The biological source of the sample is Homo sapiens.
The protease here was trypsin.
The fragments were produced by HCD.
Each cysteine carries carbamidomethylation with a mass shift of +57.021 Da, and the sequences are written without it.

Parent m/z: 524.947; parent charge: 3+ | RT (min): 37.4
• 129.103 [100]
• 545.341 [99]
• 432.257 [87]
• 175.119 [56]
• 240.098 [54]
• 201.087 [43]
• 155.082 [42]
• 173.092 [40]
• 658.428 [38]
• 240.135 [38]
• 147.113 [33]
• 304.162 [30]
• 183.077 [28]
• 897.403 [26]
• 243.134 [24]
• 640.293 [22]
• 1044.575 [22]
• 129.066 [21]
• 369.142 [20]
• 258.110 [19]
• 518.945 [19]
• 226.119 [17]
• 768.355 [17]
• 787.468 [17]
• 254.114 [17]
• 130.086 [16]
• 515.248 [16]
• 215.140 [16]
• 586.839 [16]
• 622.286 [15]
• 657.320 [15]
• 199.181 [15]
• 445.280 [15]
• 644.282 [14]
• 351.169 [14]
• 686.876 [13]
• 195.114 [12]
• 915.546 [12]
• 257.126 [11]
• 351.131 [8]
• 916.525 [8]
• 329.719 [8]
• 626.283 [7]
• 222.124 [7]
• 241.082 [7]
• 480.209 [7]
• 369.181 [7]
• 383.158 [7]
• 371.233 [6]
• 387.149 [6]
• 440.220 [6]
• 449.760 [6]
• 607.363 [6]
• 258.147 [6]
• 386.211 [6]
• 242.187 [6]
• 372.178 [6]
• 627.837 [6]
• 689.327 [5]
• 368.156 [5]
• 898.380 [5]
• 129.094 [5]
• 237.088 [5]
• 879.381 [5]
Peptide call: EAAEKEQELLREK
Posterior probability: 70%
Competing matches: EAAEKEQELLRQ(deam)K (20%)
The fragments do not clearly separate these candidates.
Precursor neutral mass: 1571.819 Da
Peak labels for the first candidate:
* 147.113 = y(1)
* 432.257 = y(3)
* 545.341 = y(4)
* 658.428 = y(5)
* 329.719 = y(5) 2+
* 787.468 = y(6)
* 1044.575 = y(8)
* 586.839 = y(9) 2+
* 686.876 = y(11) 2+
* 201.087 = b(2)
* 129.103 = y(1)-H2O
* 130.086 = y(1)-NH3
* 258.147 = y(2)-H2O
* 449.760 = y(7)-NH3 2+
* 183.077 = b(2)-H2O
* 254.114 = b(3)-H2O
* 383.158 = b(4)-H2O
* 640.293 = b(6)-H2O
* 768.355 = b(7)-H2O
* 897.403 = b(8)-H2O
* 898.380 = b(8)-NH3
* 173.092 = a(2)
* 518.945 = p-H2O 3+
* 215.140 = int. EL-CO
* 240.098 = int. EQ-H2O
* 243.134 = int. EL
* 258.110 = int. EQ
* 369.142 = int. EQE-H2O
* 387.149 = int. EQE
* 515.248 = int. EKEQ